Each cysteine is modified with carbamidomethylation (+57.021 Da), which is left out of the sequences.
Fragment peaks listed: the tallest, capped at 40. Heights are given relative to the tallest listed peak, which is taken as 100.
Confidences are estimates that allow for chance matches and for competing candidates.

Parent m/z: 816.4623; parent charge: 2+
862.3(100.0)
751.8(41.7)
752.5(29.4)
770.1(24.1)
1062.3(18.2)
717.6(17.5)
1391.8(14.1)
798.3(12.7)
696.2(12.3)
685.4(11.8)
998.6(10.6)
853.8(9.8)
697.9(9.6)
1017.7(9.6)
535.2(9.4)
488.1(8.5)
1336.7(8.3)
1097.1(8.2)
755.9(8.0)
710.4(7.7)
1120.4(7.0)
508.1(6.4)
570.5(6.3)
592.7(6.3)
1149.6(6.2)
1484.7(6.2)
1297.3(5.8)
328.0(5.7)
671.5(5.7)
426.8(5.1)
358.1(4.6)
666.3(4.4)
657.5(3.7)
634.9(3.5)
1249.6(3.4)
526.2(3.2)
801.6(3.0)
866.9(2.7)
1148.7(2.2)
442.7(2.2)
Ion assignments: 535.2: y5, 666.3: y6 +M, 862.3: y8 +PV, 488.1: y9(2+) +I, 1062.3: y10 +S, 710.4: y13(2+) +DEL, 328.0: b3 +IVD, 770.1: b7, 1097.1: b10 +PVM, 1297.3: b12-18
Peptide candidates:
1. IVDELSIPVMAFGLK	99%
From protein: Thymidine kinase (tdk, A0A2T5IN45)
Species: Trichococcus patagoniensis
Neutral mass: 1630.910 Da
Order not shown by the fragments: I1-V2, E4-L5, P8-V9, A11-K15

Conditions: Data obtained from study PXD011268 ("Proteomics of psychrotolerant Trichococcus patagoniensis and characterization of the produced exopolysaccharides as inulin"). The analysed material came from Trichococcus patagoniensis. Digestion enzyme: trypsin. The measurements used LTQ Orbitrap as the mass spectrometer and CID for fragmentation. Fragment masses are of low resolution, good to about 0.5 m/z.